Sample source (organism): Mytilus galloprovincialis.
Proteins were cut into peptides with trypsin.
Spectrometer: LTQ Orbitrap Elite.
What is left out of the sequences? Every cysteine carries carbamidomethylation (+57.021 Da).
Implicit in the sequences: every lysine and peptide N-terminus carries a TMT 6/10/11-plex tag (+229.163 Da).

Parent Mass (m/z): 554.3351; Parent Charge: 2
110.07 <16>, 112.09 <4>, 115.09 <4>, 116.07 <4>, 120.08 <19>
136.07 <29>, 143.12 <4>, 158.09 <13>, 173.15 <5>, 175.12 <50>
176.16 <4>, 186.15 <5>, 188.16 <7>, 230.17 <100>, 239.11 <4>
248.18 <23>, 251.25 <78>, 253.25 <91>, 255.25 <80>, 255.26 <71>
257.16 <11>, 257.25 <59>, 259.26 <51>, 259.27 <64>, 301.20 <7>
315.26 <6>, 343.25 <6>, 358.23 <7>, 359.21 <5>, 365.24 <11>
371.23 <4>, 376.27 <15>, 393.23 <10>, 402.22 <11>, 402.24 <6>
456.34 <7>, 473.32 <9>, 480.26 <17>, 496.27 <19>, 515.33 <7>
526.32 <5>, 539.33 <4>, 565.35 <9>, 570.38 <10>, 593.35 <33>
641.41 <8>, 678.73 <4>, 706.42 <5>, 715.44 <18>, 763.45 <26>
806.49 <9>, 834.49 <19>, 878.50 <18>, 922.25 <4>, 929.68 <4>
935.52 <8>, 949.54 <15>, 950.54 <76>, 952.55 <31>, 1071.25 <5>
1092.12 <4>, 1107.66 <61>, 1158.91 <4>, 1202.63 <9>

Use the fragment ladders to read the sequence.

The neutral mass of the precursor (m/z 554.3351, 2+) is 1106.656 Da.

For the y series, read from the C-terminus and start from water plus a proton (19.018):
y1 175.12: +156.10 = R
y ion 402.24: +227.12 = possibly A + R, or L/I + N, or Q + V
y ion 515.33: +113.09 = L/I
y ion 715.44: +200.11 = possibly L/I + S, or T + V
Remaining mass between the last y ion and MH+: 392.22 = Y with the terminal +229.16

In the b series, reading runs from the N-terminus and begins at a proton (1.007):
b1 393.23: +392.22 = Y with the terminal +229.16
b2 480.26: +87.03 = S
b3 593.35: +113.09 = L/I
b4 706.42: +113.07 = L/I
b5 763.45: +57.03 = G
b6 834.49: +71.04 = A
From the last b ion to the whole peptide (MH+, less water): 255.16 = possibly R + V

The complement of y 175.12 lies 99.06 from b 834.49: V

For the matched peptide, YSLLGAVR, the calculated mass is 1106.665 Da. The mass differences alone cannot distinguish L from I.

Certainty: very strong
Assignments: imm(R-NH3) 112.09, imm(Y) 136.07, y1-NH3 158.09, y1 175.12, tag ion 230.17, y2-NH3 257.16, y7++ 358.23, a1 365.24, internal SLLG 371.23, b1 393.23, y4 402.24, b2 480.26, y5 515.33, a3 565.35, b3 593.35, b4 706.42, y7 715.44, b5 763.45, a6 806.49, b6 834.49, precursor 1107.66